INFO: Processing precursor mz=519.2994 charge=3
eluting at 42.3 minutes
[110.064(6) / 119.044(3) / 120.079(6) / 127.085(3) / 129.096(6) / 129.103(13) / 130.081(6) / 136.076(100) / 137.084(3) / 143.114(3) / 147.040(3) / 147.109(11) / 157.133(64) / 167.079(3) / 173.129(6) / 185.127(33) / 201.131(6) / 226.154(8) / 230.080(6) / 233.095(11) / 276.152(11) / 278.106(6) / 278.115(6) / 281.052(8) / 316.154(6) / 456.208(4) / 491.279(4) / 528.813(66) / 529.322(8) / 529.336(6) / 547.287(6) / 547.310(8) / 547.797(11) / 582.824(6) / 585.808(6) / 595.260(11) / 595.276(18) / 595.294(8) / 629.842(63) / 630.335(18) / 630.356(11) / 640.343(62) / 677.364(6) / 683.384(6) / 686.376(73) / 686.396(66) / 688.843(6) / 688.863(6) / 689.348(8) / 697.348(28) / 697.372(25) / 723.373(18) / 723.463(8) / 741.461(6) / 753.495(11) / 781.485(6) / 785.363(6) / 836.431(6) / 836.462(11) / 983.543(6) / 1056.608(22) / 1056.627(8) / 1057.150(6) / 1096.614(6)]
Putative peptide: ALLSDPAFRPLVEK, 90%
Theoretical neutral mass: 1554.8770 Da | Explained intensity: 41% | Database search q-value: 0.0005
Ions assigned: 120.079 F immonium; 129.103 y1-H2O; 130.081 y1-NH3; 147.109 y1; 157.133 a2; 185.127 b2; 276.152 y2; 316.154 LSD internal; 528.813 y9^2; 529.322 y9^2 iso1; 582.824 b11-NH3^2; 629.842 y11^2; 630.335 y11^2 iso1; 677.364 y12-H2O^2; 686.376 y12^2; 723.463 y6-H2O; 741.461 y6; 1056.627 y9

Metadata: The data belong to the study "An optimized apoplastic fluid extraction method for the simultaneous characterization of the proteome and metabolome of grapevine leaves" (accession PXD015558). Derived from Vitis vinifera. Sample details: material: leaf apoplastic fluid; extract: apoplastic proteins, methanol/ammonium acetate precipitated, in-gel trypsin digest. Proteins were proteolysed with trypsin. Mass spectrometer: TripleTOF 6600.